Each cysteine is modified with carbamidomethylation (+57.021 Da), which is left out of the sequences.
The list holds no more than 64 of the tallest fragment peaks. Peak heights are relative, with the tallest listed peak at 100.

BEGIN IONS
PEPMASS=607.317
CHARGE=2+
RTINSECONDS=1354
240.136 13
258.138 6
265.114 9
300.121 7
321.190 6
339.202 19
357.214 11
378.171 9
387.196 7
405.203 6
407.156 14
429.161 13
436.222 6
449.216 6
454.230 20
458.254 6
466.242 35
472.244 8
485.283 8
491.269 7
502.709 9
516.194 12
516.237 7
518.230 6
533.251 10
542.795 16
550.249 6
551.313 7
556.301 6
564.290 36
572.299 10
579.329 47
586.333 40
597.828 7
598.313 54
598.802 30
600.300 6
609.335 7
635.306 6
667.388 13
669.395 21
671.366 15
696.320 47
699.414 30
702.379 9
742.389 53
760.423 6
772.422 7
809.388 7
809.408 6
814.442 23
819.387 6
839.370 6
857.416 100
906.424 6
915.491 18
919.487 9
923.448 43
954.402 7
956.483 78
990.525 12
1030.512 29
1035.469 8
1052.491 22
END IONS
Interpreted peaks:
- 240.14: b2-H2O
- 339.20: b3-H2O
- 357.21: b3
- 449.22: y3-NH3
- 454.23: b4-H2O
- 466.24: y3
- 472.24: b4
- 542.80: y8^2
- 579.33: y4
- 598.31: p-H2O^2
- 598.80: p-NH3^2
- 635.31: b5
- 742.39: y5
- 857.42: y6
- 956.48: y7
Shortlist: {"EKVDYIYQR": "near certain, 99%"}
Chemical formula: C55H84N14O17 | Calculated mass: 1212.6139 Da | Backbone bonds with an ion: 6 of 8 | Neutral mass: 1212.619 Da | Residues whose order the peaks leave open: Y7-R9

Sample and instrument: The biological material was derived from Adineta vaga. The protease used was trypsin. The mass spectrometer used for acquisition was timsTOF Pro.